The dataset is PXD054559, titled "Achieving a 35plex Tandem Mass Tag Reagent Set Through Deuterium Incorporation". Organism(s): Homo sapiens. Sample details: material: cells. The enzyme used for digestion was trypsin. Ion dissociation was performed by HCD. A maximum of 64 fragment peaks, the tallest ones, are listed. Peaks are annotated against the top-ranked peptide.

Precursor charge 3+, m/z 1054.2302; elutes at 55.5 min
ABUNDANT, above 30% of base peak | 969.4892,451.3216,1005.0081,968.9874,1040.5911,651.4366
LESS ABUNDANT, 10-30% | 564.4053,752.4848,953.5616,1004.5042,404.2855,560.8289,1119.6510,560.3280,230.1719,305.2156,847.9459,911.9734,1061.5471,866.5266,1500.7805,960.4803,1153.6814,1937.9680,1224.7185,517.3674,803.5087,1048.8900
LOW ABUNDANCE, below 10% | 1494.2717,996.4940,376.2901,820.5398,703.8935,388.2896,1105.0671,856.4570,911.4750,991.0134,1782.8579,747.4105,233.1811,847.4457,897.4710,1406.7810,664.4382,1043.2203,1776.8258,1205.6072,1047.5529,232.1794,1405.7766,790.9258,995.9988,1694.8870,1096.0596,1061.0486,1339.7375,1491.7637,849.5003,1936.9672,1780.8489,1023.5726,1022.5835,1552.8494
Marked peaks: {"y1 +K[TMTpro]": 451.3216, "y2 +L": 564.4053, "y3 +S": 651.4366, "y4 +T": 752.4848, "y5 +N": 866.5266, "y6 +S": 953.5616, "y7 +S": 1040.5911, "y8 +L": 1153.6814, "y9 +A": 1224.7185, "y10 +D": 1339.7375, "b1 +[TMTpro]-V": 404.2855, "b2 +L": 517.3674, "b3 +F": 664.4382, "b4 +R": 820.5398, "b7 +PSD": 1119.6510, "b7++": 560.3280, "b10 +TAN": 1405.7766, "b13++ +SSN": 847.4457, "b14++ +Q": 911.4750, "b15 +D": 1936.9672, "b15++": 968.9874, "b16++ +A": 1004.5042, "b17++ +L": 1061.0486, "y5-NH3": 849.5003, "y7-H2O": 1022.5835, "y7-NH3": 1023.5726, "b4-NH3": 803.5087, "b15-NH3++": 960.4803, "b16-NH3++": 995.9988, "b18-NH3++": 1096.0596, "a1": 376.2901, "intact tag": 305.2156, "b7++ iso1": 560.8289, "b15++ iso1": 969.4892, "b16-NH3++ iso1": 996.4940, "b10 iso1": 1406.7810, "b15 iso1": 1937.9680}
Proposed sequence: [TMTpro]-VLFRPSDTANSSNQDALSSNTSLK[TMTpro]
Estimated probability: 0.99
PTMs: a TMTpro tag on the N-terminus and a TMTpro tag on K24
Formula: C122[13C]14H224N34[15N]4O47
Calculated mass: 3159.6657 Da
Mass error: +1.0 ppm
Explained intensity: 71%
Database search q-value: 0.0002
Taxon: Homo sapiens
Neutral mass: 3159.669 Da